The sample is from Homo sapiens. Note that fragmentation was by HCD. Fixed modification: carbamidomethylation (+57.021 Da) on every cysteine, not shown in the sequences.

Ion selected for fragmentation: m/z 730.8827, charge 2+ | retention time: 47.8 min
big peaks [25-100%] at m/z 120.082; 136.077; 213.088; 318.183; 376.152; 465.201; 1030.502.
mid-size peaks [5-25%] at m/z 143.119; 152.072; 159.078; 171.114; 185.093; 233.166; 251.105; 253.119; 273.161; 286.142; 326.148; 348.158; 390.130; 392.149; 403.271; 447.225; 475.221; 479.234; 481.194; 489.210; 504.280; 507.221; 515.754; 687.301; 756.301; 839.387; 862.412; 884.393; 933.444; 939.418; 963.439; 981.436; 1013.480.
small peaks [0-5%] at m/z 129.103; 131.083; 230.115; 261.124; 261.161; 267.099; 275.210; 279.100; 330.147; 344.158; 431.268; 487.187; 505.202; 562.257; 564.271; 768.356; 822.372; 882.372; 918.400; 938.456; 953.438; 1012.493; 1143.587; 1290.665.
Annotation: 275.210 = y2 +KK; 504.280 = y4 +ND; 862.412 = y7 +GWD; 933.444 = y8 +A; 1030.502 = y9 +P; 515.754 = y9++; 1143.587 = y10 +I; 1290.665 = y11 +F; 171.114 = b2 +AV; 318.183 = b3 +F; 431.268 = b4 +I; 129.103 = y1-H2O; 1012.493 = y9-H2O; 1013.480 = y9-NH3; 143.119 = a2; 403.271 = a4; 120.082 = immonium F
Match: AVFIPAGWDNDKK
ID confidence: very high, 99%
Modified residues: none
Backbone bonds with an ion: 7 of 12
Protein match: Cytoplasmic dynein 1 light intermediate chain 1 (DYNC1LI1, Q9Y6G9)
Residues: 320-332
Organism: Homo sapiens
Order not shown by the fragments: A1-V2, G7-D9, N10-D11